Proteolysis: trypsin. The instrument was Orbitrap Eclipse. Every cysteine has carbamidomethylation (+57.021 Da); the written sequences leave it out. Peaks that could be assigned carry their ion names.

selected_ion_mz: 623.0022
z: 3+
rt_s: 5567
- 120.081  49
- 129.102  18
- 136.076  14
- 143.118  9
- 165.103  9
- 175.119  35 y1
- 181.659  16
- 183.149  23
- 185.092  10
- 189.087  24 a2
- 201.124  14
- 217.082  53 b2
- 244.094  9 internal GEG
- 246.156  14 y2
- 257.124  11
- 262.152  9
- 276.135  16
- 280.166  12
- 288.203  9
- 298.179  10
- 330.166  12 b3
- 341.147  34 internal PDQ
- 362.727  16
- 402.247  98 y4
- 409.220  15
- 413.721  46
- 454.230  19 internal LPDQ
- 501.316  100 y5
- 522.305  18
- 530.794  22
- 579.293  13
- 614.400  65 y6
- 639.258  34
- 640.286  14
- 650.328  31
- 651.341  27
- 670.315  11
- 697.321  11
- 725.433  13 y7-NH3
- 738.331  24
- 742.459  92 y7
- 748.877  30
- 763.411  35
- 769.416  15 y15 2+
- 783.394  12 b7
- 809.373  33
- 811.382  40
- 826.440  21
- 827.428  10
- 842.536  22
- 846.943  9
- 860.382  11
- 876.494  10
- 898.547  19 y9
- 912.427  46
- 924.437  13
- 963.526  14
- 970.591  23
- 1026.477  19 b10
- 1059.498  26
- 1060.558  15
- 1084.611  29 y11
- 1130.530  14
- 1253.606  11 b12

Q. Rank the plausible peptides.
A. SELPDQLGEGVQIVGVAR
Est. probability: 99%

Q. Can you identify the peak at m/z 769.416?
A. m/z 769.416 corresponds to y15 2+, i.e. the last 15 residues (PDQLGEGVQIVGVAR), charge 2+.

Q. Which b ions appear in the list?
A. b2, b3, b7, b10 and b12.